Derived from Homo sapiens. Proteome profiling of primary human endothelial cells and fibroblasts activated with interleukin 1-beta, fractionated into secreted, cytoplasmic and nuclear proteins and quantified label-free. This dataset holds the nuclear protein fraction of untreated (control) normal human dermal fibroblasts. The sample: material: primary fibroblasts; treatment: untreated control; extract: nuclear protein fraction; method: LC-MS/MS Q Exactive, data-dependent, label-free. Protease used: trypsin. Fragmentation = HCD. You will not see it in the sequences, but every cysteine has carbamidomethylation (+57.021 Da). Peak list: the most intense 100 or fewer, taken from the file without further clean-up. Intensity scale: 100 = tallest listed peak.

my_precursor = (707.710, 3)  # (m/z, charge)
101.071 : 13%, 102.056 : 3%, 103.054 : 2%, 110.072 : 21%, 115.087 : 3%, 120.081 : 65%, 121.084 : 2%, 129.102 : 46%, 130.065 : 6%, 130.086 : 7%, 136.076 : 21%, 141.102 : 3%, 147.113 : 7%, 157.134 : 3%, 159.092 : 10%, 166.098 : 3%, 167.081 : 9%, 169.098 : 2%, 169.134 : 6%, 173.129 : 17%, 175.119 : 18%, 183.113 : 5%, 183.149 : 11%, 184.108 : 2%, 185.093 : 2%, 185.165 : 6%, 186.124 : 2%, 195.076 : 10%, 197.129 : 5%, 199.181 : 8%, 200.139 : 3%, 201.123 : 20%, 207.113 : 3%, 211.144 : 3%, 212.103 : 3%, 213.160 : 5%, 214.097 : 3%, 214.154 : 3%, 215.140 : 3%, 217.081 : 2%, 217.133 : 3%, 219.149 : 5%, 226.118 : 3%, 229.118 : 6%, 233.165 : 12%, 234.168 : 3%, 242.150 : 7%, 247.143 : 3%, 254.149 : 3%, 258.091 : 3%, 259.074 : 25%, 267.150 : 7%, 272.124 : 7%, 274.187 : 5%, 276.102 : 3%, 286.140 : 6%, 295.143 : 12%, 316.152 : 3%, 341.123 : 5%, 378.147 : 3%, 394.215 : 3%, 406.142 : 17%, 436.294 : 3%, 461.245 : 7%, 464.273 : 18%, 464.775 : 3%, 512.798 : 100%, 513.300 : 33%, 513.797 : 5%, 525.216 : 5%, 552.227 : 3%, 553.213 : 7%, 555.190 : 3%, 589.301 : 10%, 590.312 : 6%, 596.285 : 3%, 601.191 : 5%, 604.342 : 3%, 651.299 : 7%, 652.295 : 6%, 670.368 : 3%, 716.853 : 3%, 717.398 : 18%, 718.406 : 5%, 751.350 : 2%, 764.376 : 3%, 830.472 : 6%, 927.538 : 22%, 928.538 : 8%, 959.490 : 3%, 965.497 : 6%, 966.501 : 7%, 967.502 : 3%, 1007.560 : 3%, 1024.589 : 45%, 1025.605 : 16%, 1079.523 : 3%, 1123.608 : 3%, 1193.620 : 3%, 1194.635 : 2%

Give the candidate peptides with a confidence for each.
QM(+15.99)FFVISLDPPIKQGQTR (prob. 0.99)

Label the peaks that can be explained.
101.071 a1, 120.081 Imm-F, 121.084 Imm-F M+1, 173.129 int IS-CO, 175.119 y1, 183.113 int IS-H2O, 183.149 int PI-CO, 185.165 int VI-CO, 201.123 int IS, 211.144 int PI, 212.103 b2-CH4SO, 213.160 int VI, 219.149 int FV-CO, 229.118 int LD, 247.143 int FV, 258.091 b2-H2O, 259.074 b2-NH3, 267.150 int FF-CO, 276.102 b2, 295.143 int FF, 316.152 int SLD, 394.215 int FFV, 406.142 b3-NH3, 436.294 int PPIK, 461.245 y4, 464.273 y8++, 464.775 y8++ M+1, 512.798 y9++, 513.300 y9++ M+1, 513.797 y9++ M+2, 552.227 b4-H2O, 553.213 b4-NH3, 589.301 y5, 651.299 b5-H2O, 670.368 y12++, 717.398 y6, 718.406 y6 M+1, 764.376 b6-H2O, 830.472 y7, 927.538 y8, 928.538 y8 M+1, 1007.560 y9-NH3, 1024.589 y9, 1079.523 b9-H2O

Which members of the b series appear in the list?
b2.

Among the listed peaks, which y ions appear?
y1, y4, y5, y6, y7, y8, y9 and y12.